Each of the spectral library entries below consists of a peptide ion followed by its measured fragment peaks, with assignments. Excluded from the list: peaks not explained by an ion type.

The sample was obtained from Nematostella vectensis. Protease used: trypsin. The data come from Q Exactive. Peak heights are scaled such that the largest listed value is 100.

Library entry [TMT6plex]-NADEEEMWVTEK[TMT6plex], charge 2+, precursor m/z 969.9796
- 104.053 (3) "immonium M",
- 159.091 (12) "immonium W",
- 230.170 (100) "tag ion",
- 316.217 (9) "a(1)",
- 344.212 (32) "b(1)",
- 376.275 (50) "y(1)",
- 387.254 (10) "a(2)",
- 415.249 (16) "b(2)",
- 505.317 (21) "y(2)",
- 530.276 (51) "b(3)",
- 606.365 (42) "y(3)",
- 631.322 (6) "a(4)",
- 659.318 (15) "b(4)",
- 705.432 (23) "y(4)",
- 760.363 (6) "a(5)",
- 788.360 (18) "b(5)",
- 889.409 (7) "a(6)",
- 891.511 (14) "y(5)",
- 917.402 (34) "b(6)",
- 1020.445 (5) "a(7)",
- 1022.550 (10) "y(6)",
- 1048.443 (32) "b(7)",
- 1151.599 (4) "y(7)",
- 1206.529 (5) "a(8)",
- 1234.521 (14) "b(8)",
- 1280.634 (4) "y(8)",
- 1333.589 (9) "b(9)",
- 1409.677 (4) "y(9)",
- 1524.700 (3) "y(10)",
- 1563.688 (3) "b(11)"
Est. probability: 0.99